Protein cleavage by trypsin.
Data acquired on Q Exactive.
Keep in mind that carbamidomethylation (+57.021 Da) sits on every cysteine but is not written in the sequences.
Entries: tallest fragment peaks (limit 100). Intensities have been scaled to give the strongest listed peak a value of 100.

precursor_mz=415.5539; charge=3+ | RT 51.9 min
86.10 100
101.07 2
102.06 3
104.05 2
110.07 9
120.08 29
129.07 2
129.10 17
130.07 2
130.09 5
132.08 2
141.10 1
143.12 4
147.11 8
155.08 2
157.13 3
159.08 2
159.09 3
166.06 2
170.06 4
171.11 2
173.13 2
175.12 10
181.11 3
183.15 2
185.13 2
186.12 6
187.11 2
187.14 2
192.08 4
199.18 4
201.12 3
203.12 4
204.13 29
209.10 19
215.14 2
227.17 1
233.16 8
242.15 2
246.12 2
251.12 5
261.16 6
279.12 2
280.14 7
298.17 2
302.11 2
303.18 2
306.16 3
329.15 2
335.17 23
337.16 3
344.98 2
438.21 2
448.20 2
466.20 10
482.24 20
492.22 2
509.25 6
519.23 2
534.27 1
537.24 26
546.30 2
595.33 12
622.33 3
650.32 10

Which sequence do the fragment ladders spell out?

The 3+ precursor ion, m/z 415.5539, has neutral mass 1243.640 Da.

y ions, from the C-terminus, starting at water plus a proton (19.018):
y1 147.11: +128.09 = K
y2 204.13: +57.02 = G
y3 335.17: +131.04 = M
y4 482.24: +147.07 = F
y5 595.33: +113.09 = L/I
Last y -> MH+ (whole peptide): 649.32 = a gap that this step does not resolve

The b-ion series, read from the N-terminus, with a start of 1.007 (one proton):
b2 209.10: +208.09 = perhaps A + H (order unknown)
b3 280.14: +71.04 = A
b4 337.16: +57.02 = G
b5 466.20: +129.04 = E
b6 537.24: +71.04 = A
b7 650.32: +113.08 = L/I

Combined: (208.09 Da)AGEALLFMGK. These steps give only the mass of each gap. L stands for leucine or isoleucine, which have the same mass.

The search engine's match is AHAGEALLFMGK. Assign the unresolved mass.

The gap of 208.09 is AH, calculated 208.096.
Total: 1243.638 Da calculated, 1243.640 Da from the precursor.

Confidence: almost certain
Annotated peaks: 86.10 immonium L/I, 101.07 internal AG-CO, 102.06 immonium E, 104.05 immonium M, 110.07 immonium H, 120.08 immonium F, 129.07 internal AG, 129.10 y1-H2O, 130.09 y1-NH3, 147.11 y1, 157.13 internal AL-CO, 181.11 a2, 185.13 internal AL, 186.12 y2-H2O, 187.11 y2-NH3, 199.18 internal LL-CO, 204.13 y2, 209.10 b2, 227.17 internal LL, 233.16 internal LF-CO, 251.12 internal FM-CO, 261.16 internal LF, 279.12 internal FM, 280.14 b3, 298.17 y5(2+), 329.15 internal AGEA, 335.17 y3, 337.16 b4, 438.21 a5, 448.20 b5-H2O, 466.20 b5, 482.24 y4, 509.25 a6, 519.23 b6-H2O, 537.24 b6, 595.33 y5, 622.33 a7, 650.32 b7